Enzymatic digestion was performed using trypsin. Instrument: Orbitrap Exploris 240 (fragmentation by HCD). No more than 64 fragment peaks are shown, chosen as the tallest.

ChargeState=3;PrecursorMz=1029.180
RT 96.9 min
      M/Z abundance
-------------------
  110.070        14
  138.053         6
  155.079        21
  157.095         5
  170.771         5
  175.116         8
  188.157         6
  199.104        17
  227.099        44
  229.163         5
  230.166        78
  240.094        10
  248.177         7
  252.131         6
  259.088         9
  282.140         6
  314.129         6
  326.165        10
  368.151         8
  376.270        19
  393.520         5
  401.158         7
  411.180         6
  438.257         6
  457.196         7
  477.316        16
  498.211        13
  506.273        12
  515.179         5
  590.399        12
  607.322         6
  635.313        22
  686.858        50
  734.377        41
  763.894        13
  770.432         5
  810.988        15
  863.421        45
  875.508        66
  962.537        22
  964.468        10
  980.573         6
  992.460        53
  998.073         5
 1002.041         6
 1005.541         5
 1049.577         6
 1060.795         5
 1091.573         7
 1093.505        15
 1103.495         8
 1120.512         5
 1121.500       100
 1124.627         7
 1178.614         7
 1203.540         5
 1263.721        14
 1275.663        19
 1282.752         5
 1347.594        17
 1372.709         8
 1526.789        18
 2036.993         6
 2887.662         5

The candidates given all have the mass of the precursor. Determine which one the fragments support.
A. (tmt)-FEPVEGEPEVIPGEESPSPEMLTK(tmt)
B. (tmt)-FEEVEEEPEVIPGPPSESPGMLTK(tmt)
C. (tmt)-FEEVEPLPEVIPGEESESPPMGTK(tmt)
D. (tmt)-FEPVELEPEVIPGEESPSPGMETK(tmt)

Candidate B. Count of matched b and y ions: 4 for A, 18 for B, 5 for C and 3 for D.

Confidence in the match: 0.99
Assignments: [(155.079, "int PG"), (199.104, "int EP-CO"), (227.099, "int EP"), (230.166, "whole tag"), (252.131, "int PGP"), (259.088, "int EE"), (282.140, "int PPS"), (314.129, "int PSE"), (326.165, "int PEV"), (376.270, "y1"), (401.158, "int PSES"), (411.180, "int PPSE"), (438.257, "y6++"), (477.316, "y2"), (498.211, "int PPSES"), (506.273, "b2"), (590.399, "y3"), (607.322, "a3"), (635.313, "b3"), (686.858, "y11++"), (734.377, "b4"), (763.894, "y13++"), (863.421, "b5"), (875.508, "y6"), (962.537, "y7"), (964.468, "a6"), (992.460, "b6"), (1091.573, "y8"), (1093.505, "a7"), (1103.495, "b7-H2O"), (1121.500, "b7"), (1178.614, "y9"), (1275.663, "y10"), (1347.594, "b9"), (1372.709, "y11"), (1526.789, "y13")]